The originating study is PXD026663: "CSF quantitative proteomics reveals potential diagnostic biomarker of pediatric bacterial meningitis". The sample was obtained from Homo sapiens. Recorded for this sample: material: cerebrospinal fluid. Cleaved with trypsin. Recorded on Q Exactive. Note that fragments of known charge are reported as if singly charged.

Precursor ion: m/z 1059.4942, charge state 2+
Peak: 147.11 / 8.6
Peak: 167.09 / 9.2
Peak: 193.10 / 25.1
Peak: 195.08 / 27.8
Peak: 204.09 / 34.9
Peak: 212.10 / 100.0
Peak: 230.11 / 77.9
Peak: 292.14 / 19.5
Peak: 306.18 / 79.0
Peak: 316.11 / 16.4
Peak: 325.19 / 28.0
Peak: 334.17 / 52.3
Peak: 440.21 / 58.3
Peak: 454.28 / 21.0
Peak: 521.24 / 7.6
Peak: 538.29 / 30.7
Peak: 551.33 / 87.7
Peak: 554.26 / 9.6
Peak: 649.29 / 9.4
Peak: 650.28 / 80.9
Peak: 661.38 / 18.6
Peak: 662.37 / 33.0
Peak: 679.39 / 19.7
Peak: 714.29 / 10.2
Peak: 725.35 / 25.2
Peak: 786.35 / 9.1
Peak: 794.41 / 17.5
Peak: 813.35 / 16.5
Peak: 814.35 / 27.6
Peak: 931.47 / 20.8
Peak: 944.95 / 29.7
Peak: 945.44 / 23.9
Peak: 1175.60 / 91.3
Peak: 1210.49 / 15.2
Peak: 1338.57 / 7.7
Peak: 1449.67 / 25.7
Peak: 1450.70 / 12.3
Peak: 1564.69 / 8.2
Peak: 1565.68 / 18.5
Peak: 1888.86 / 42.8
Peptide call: TQPNLDNC[+57.0215]PFHDQPH[+57.0215]LK
Certainty: 75%
Other possibilities: something unlisted (prob. 25%)
Observed mass: 2116.974 Da
Fragment matches: b2-H2O 212.10, y9 1175.60, y4 551.33, b2 230.11, internal PNLD 440.21, y15 1888.86, y5-NH3 662.37, internal PNL 325.19, y11 1449.67, y3 454.28, y7 931.47, y5 679.39, internal PH[+57.0215] 292.14, y6 794.41, internal PNLDNC[+57.0215] 714.29, internal PNLDN 554.26, y1 147.11, y12 1564.69